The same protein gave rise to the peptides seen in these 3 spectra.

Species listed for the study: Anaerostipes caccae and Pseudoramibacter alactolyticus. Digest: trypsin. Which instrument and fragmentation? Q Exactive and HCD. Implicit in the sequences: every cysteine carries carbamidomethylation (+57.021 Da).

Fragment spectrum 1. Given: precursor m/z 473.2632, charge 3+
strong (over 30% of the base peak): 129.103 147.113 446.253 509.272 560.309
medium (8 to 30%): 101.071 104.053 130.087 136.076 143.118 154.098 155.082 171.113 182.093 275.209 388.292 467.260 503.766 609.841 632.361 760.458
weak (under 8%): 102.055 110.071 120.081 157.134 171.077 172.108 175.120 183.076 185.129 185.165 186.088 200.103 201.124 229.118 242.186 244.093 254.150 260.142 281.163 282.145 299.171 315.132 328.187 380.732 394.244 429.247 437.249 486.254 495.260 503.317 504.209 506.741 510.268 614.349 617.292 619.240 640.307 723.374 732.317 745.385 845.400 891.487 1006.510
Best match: QAVLDMKEDLKK [0.99]
Matched peaks: 147.113 -> y1 | 275.209 -> y2 | 388.292 -> y3 | 503.317 -> y4 | 632.361 -> y5 | 760.458 -> y6 | 380.732 -> y6++ | 891.487 -> y7 | 446.253 -> y7++ | 503.766 -> y8++ | 560.309 -> y9++ | 609.841 -> y10++ | 200.103 -> b2 | 299.171 -> b3 | 129.103 -> y1-H2O | 130.087 -> y1-NH3 | 614.349 -> y5-H2O | 437.249 -> y7-H2O++ | 182.093 -> b2-H2O | 183.076 -> b2-NH3 | 281.163 -> b3-H2O | 282.145 -> b3-NH3 | 394.244 -> b4-H2O | 509.272 -> b5-H2O | 640.307 -> b6-H2O | 506.741 -> b9-H2O++ | 101.071 -> a1 | 172.108 -> a2 | 467.260 -> prec-H2O+++ | 143.118 -> internal AV-CO | 171.113 -> internal AV | 201.124 -> internal LD-CO | 229.118 -> internal LD | 242.186 -> internal LK | 260.142 -> internal MK | 328.187 -> internal VLD | 486.254 -> internal KEDL | 504.209 -> internal DMKE | 102.055 -> imm(E) | 104.053 -> imm(M)

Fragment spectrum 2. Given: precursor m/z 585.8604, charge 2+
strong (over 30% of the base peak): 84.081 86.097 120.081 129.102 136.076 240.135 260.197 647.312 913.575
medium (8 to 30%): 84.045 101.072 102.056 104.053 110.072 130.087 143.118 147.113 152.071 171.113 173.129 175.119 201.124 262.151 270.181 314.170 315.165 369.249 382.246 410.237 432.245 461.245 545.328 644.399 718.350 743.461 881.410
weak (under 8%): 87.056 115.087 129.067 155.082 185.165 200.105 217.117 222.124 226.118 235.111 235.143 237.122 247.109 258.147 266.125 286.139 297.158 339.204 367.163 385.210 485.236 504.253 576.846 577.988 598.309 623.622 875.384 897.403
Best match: EKGLVVIGDIK [0.99]
Matched peaks: 147.113 -> y1 | 260.197 -> y2 | 432.245 -> y4 | 545.328 -> y5 | 644.399 -> y6 | 743.461 -> y7 | 913.575 -> y9 | 258.147 -> b2 | 315.165 -> b3 | 129.102 -> y1-H2O | 130.087 -> y1-NH3 | 240.135 -> b2-H2O | 297.158 -> b3-H2O | 410.237 -> b4-H2O | 102.056 -> a1 | 576.846 -> prec-H2O++ | 270.181 -> internal GLV | 286.139 -> internal IGD | 369.249 -> internal GLVV | 385.210 -> internal VIGD | 84.045 -> imm(E-H2O) | 84.081 -> imm(K-NH3) | 86.097 -> imm(L/I)

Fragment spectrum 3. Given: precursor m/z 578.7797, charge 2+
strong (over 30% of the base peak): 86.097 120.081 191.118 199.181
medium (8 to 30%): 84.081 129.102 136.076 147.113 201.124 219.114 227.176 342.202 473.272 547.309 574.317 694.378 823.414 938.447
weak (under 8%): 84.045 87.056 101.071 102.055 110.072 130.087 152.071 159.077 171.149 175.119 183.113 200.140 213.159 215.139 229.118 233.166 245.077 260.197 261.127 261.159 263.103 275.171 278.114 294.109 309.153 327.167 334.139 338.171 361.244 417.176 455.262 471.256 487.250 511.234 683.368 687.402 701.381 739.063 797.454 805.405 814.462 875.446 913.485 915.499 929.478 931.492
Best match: AFDEFGETLK [0.99]
Matched peaks: 147.113 -> y1 | 260.197 -> y2 | 361.244 -> y3 | 547.309 -> y5 | 694.378 -> y6 | 823.414 -> y7 | 938.447 -> y8 | 219.114 -> b2 | 334.139 -> b3 | 129.102 -> y1-H2O | 130.087 -> y1-NH3 | 805.405 -> y7-H2O | 191.118 -> a2 | 215.139 -> internal TL | 245.077 -> internal DE | 263.103 -> internal FD | 84.045 -> imm(E-H2O) | 84.081 -> imm(K-NH3) | 86.097 -> imm(L/I) | 102.055 -> imm(E) | 120.081 -> imm(F)

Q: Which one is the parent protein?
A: Orotidine 5'-phosphate decarboxylase (pyrF, B0MGR1, Anaerostipes caccae).

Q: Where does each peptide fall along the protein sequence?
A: AFDEFGETLK (35-44), EKGLVVIGDIK (95-105), QAVLDMKEDLKK (292-303).

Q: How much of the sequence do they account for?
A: Residues covered: 33; residues in the protein: 307; coverage: 11%.